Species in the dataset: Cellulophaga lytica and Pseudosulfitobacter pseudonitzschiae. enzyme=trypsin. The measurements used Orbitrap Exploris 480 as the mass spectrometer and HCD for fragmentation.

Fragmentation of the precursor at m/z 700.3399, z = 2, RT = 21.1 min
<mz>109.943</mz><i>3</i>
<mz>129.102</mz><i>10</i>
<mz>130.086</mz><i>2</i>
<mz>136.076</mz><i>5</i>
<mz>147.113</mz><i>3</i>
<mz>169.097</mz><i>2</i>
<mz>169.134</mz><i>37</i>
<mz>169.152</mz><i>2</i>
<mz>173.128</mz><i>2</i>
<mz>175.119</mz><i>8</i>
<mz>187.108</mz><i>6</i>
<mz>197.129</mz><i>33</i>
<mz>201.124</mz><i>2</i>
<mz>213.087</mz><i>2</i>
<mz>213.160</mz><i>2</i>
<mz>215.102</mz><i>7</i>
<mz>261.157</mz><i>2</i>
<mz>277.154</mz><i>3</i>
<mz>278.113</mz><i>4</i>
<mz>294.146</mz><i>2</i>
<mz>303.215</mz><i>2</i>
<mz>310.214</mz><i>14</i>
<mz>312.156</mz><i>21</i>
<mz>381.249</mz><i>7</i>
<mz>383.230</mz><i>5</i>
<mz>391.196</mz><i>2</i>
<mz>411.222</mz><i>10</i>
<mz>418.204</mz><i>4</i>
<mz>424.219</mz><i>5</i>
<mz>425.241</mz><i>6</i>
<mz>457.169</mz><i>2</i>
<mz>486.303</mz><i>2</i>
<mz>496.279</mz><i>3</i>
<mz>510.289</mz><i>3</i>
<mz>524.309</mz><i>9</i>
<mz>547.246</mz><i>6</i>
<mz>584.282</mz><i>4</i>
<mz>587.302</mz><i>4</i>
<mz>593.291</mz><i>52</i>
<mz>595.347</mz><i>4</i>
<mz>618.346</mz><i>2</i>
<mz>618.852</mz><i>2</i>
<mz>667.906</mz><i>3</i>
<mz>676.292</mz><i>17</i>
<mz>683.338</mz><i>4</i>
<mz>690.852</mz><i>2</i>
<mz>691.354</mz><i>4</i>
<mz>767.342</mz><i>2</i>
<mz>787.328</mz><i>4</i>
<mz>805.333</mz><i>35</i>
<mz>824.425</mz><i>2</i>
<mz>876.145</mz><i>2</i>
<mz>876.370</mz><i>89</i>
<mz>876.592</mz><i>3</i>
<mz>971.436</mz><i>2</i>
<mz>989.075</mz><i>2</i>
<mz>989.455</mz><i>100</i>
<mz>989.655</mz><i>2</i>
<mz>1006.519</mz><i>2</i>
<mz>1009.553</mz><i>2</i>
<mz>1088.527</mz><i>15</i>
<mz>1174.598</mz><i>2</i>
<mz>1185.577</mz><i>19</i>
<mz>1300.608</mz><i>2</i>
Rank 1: VDPVLAEEENER (99%)
PTMs: none; Elemental formula: C58H94N16O24; Precursor mass error: +1.8 ppm; Protein match: C4-type zinc ribbon domain-containing protein (Celly_0593, F0RAN5); Protein's organism: Cellulophaga lytica; Termini: one end was not made by the enzyme
Peak identities:
- internal-PV-28, 169.134
- y1, 175.119
- a2, 187.108
- internal-PV, 197.129
- internal-DP, 213.087
- internal-VL, 213.160
- b2, 215.102
- b3-18, 294.146
- internal-PVL, 310.214
- b3, 312.156
- internal-PVLA, 381.249
- a4, 383.230
- b4, 411.222
- y3, 418.204
- internal-DPVL, 425.241
- internal-PVLAE, 510.289
- b5, 524.309
- y4, 547.246
- y10-18(2+), 584.282
- y10(2+), 593.291
- b6, 595.347
- y5, 676.292
- y6-18, 787.328
- y6, 805.333
- y7, 876.370
- y8-18, 971.436
- y8, 989.455
- y9, 1088.527
- y10, 1185.577
- y11, 1300.608